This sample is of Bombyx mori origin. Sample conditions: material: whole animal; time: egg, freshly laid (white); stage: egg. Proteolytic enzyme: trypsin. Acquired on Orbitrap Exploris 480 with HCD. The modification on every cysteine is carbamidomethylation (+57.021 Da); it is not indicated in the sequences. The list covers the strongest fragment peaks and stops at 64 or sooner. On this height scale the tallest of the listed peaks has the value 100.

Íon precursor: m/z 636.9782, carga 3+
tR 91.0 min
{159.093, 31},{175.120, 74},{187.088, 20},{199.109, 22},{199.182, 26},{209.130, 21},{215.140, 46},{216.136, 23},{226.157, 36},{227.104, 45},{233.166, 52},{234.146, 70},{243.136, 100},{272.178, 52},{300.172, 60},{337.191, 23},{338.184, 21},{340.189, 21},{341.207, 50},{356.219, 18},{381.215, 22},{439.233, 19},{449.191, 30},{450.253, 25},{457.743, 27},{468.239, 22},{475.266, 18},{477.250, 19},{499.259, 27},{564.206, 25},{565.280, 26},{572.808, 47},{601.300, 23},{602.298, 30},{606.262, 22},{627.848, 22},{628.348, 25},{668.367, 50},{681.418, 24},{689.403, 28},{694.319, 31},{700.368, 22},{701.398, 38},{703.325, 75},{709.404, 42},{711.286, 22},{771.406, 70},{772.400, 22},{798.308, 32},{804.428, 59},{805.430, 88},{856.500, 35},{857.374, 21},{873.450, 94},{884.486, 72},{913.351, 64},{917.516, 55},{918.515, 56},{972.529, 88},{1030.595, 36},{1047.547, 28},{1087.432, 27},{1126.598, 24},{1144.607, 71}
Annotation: 175.120 [y1] | 450.253 [y3] | 565.280 [y4] | 694.319 [y5] | 857.374 [y6] | 1087.432 [y8] | 499.259 [b5] | 709.404 [b7]
Assignment: GGLRDPILDDYEDFQR
Reliability: probable, 90%
Modified residues: none
Chemical formula: C83H125N23O29
Intensity explained: 11%
Bonds covered: 8 of 15
Residues whose order the peaks leave open: G1-D5, P6-I7, F14-Q15
Probably mixed in: IEIIDTITQAR, charge 2, m/z 636.86; its peaks: 243.136 [b2] | 356.219 [b3] | 475.266 [y4] | 689.403 [y6] | 804.428 [y7] | 917.516 [y8] | 1030.595 [y9]